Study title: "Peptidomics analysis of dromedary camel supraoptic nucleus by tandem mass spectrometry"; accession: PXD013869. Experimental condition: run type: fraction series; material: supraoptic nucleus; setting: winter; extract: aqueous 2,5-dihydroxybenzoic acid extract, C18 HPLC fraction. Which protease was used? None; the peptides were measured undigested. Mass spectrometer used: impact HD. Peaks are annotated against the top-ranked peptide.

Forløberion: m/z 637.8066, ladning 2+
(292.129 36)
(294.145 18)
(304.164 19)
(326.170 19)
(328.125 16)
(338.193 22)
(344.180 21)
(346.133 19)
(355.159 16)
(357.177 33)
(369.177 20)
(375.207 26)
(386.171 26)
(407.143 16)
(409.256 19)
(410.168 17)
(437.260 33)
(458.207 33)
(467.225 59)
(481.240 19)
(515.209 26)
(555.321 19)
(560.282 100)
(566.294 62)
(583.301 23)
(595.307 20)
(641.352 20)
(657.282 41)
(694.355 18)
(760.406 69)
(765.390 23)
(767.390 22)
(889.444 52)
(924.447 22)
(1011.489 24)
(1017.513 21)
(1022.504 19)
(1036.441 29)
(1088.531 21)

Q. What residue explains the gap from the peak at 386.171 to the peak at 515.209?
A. Spacing 129.038 -> glutamate (E), residue mass 129.043.

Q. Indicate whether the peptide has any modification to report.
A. The answer is no.

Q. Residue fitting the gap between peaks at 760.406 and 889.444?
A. Gap: 129.038 | Match: glutamate (E) | Residue mass: 129.043

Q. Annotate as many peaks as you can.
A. b_4 386.171; b_9-H2O 2+ 467.225; b_5 515.209; y_5 560.282; y_7 760.406; y_8 889.444; y_9 1017.513; b_10 1022.504; y_10 1088.531

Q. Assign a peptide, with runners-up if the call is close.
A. DAAQESIHVASF
How sure: secure
Alternatives: none

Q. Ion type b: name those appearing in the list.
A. b4, b5 and b10.